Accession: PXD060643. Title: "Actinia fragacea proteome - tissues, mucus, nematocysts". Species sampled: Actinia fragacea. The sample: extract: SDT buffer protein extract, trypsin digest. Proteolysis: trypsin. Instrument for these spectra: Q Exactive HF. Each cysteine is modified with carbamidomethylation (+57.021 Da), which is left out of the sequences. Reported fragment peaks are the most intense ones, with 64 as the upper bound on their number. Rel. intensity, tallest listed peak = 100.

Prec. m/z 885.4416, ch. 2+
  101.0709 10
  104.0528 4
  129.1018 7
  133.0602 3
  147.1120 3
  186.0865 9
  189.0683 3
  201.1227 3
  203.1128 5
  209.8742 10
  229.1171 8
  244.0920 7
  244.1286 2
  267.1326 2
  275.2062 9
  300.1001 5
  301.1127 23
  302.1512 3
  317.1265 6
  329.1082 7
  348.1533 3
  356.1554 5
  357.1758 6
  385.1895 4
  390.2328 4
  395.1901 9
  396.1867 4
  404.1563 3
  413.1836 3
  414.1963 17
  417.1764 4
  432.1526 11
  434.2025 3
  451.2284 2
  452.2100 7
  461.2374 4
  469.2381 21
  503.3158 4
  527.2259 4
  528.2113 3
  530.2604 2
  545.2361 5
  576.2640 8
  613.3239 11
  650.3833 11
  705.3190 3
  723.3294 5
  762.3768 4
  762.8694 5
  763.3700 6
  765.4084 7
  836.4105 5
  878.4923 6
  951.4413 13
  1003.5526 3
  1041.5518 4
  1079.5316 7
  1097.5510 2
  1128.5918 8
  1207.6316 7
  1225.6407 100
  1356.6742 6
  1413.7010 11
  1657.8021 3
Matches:
1. IDQGMPSYLDFLDKK, probability 99%
PTMs: none; Molecular formula: C80H124N18O25S; Theoretical neutral mass: 1768.8706 Da; Intensity explained: 73%; Bond coverage: 13 of 14; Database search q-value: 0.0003; From protein: Protein CutA homolog (LOC116297729, A0A6P8I2X6); Residues: 118-132; Stretches of unproven order: I1-D2
Peak annotations:
mz,ion
1225.64,y10
301.11,int(DQG)
414.20,b4
650.38,y5
1413.70,y12
613.32,y10^2+
432.15,int(DQGM)
101.07,Q immonium
275.21,y2
186.09,int(QG)
1128.59,y9
576.26,int(PSYLD)
229.12,b2
244.09,int(DQ)
1207.63,y10-18
765.41,y6
129.10,y1-18
317.13,int(QGM)
357.18,b3
763.37,y13-17^2+ isotope
878.49,y7
1356.67,y11
545.24,b5
762.87,y13-17^2+
723.33,int(PSYLDF)
396.19,b4-18
1041.55,y8
503.32,y4
390.23,y3
527.23,b5-18
762.38,y13-18^2+
461.24,int(PSYL)
104.05,M immonium
528.21,b5-17
147.11,y1
348.15,int(PSY)
189.07,int(GM)
201.12,a2
244.13,int(DK)